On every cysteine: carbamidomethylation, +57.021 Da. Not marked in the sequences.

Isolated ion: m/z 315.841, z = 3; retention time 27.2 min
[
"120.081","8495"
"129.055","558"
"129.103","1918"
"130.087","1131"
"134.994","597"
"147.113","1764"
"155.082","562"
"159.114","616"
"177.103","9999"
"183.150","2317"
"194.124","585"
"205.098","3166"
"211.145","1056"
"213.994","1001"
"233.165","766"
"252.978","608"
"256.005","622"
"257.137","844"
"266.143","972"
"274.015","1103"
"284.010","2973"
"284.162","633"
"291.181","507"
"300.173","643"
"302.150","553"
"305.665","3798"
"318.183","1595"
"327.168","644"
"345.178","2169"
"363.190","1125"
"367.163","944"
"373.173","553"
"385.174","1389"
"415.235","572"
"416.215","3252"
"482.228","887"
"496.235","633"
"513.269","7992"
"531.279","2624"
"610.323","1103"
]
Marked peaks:
- 147.113: y1
- 363.190: y3
- 531.279: y5
- 266.143: y5(2+)
- 205.098: b2
- 318.183: b3
- 415.235: b4
- 129.103: y1-18
- 130.087: y1-17
- 345.178: y3-18
- 416.215: y4-18
- 513.269: y5-18
- 257.137: y5-18(2+)
- 610.323: y6-18
- 305.665: y6-18(2+)
- 300.173: b3-18
- 177.103: a2
- 183.150: int LP-28
- 211.145: int LP
- 385.174: int PASE
- 482.228: int PPASE
- 120.081: Imm-F
What it could be:
- GFLPPASEK (prob. 98%)
Mods: none
Chemical formula: C44H68N10O13
Theoretical neutral mass: 944.4967 Da
Intensity explained: 80%
Backbone bonds with an ion: 5 of 8
Observed mass: 944.501 Da
Order not shown by the fragments: G1-F2, P5-A6, S7-E8

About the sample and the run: The sample derives from Homo sapiens. Peptides were generated by digestion with trypsin. Precursor fragmentation: HCD.